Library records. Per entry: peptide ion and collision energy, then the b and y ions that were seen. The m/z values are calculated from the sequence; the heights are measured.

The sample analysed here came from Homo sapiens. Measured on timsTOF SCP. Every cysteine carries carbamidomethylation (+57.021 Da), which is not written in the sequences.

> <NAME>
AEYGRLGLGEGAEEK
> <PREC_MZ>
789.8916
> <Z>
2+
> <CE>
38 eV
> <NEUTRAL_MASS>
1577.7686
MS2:
533.257 = 54 [y5],
577.273 = 61 [b5],
690.357 = 100 [b6],
719.321 = 38 [y7],
860.462 = 34 [b8],
1002.510 = 30 [y10],
1103.548 = 33 [b11],
1303.628 = 27 [b13]
END

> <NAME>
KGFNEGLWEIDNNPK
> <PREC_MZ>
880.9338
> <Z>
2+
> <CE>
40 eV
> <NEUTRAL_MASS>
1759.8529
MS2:
244.166 = 44 [y2],
333.192 = 42 [b3],
358.208 = 50 [y3],
447.235 = 79 [b4],
472.251 = 57 [y4],
576.278 = 100 [b5],
587.278 = 60 [y5],
633.299 = 40 [b6],
700.362 = 86 [y6],
746.383 = 53 [b7],
829.405 = 52 [y7],
932.462 = 45 [b8],
1015.484 = 36 [y8],
1061.505 = 54 [b9],
1174.589 = 37 [b10],
1185.590 = 26 [y10],
1289.616 = 35 [b11]
END

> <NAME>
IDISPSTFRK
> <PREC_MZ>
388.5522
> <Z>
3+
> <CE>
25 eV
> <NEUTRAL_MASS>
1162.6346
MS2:
303.214 = 34 [y2],
319.685 = 6 [y5^2],
342.202 = 100 [b3],
368.211 = 77 [y6^2],
411.727 = 65 [y7^2],
429.234 = 52 [b4],
450.282 = 39 [y3],
525.783 = 44 [y9^2],
551.330 = 83 [y4],
613.319 = 65 [b6],
638.362 = 79 [y5],
735.415 = 48 [y6],
822.447 = 57 [y7]
END

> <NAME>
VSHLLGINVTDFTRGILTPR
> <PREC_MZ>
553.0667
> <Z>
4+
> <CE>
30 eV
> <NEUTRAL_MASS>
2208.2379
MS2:
324.167 = 73 [b3],
373.219 = 58 [y3],
437.251 = 31 [b4],
486.303 = 47 [y4],
550.335 = 70 [b5],
588.330 = 83 [y10^2],
607.356 = 72 [b6],
638.854 = 97 [y11^2],
656.409 = 35 [y6],
688.388 = 100 [y12^2],
720.440 = 36 [b7],
745.410 = 90 [y13^2],
834.483 = 17 [b8],
933.552 = 19 [b9]
END

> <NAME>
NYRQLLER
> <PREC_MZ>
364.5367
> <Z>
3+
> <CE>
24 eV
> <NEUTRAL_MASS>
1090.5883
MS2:
278.114 = 67 [b2],
304.162 = 27 [y2],
417.246 = 100 [y3],
434.215 = 97 [b3],
489.280 = 80 [y7^2],
530.330 = 89 [y4],
658.388 = 69 [y5],
675.357 = 44 [b5]
END

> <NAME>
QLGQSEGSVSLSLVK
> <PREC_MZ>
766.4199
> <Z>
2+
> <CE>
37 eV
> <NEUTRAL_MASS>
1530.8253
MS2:
242.150 = 47 [b2],
299.171 = 69 [b3],
359.265 = 50 [y3],
427.230 = 63 [b4],
446.297 = 49 [y4],
514.262 = 49 [b5],
559.381 = 54 [y5],
646.413 = 56 [y6],
745.482 = 56 [y7],
787.358 = 46 [b8],
886.427 = 6 [b9],
889.535 = 82 [y9],
1018.578 = 48 [y10],
1105.610 = 100 [y11],
1290.690 = 6 [y13]
END

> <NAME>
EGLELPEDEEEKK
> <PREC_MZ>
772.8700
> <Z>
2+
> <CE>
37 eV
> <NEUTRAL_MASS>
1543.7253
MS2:
300.155 = 18 [b3],
404.250 = 69 [y3],
429.198 = 83 [b4],
533.293 = 66 [y4],
542.282 = 64 [b5],
639.335 = 54 [b6],
662.336 = 18 [y5],
768.377 = 17 [b7],
906.405 = 67 [y7],
1003.458 = 87 [y8],
1116.542 = 100 [y9],
1141.490 = 51 [b10]
END